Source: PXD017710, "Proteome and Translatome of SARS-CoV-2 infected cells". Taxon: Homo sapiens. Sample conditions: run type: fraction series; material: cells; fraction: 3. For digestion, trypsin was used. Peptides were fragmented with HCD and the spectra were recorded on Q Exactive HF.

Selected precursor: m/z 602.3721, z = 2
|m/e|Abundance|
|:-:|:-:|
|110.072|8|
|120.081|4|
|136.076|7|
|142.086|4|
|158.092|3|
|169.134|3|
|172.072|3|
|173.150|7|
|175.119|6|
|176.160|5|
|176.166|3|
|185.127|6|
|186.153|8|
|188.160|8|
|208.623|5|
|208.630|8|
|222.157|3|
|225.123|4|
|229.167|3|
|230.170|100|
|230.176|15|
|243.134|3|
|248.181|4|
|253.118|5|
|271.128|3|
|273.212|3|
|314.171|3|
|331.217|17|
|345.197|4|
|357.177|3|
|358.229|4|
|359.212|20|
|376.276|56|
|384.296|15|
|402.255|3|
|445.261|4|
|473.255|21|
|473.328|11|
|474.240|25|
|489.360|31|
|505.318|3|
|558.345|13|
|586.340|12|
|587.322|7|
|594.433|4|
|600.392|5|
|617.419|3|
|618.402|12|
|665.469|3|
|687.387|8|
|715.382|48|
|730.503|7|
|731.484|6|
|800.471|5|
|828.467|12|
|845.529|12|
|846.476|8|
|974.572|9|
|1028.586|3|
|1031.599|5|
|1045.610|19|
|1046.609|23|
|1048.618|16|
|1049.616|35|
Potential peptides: {"(+229.16)-EDVAALK(+229.16)": "55%", "(+229.16)-EDLAVAK(+229.16)": "10%"}
The evidence is split between these peptides.
Matched peaks for the leading candidate: {"tag ion": 230.170, "a(1)": 331.217, "int. DVAA": 357.177, "b(1)": 359.212, "y(1)": 376.276, "b(2)": 474.240, "y(2)": 489.360, "a(5)": 687.387, "b(5)": 715.382, "y(5)": 730.503, "a(6)": 800.471, "b(6)": 828.467, "y(6)": 845.529}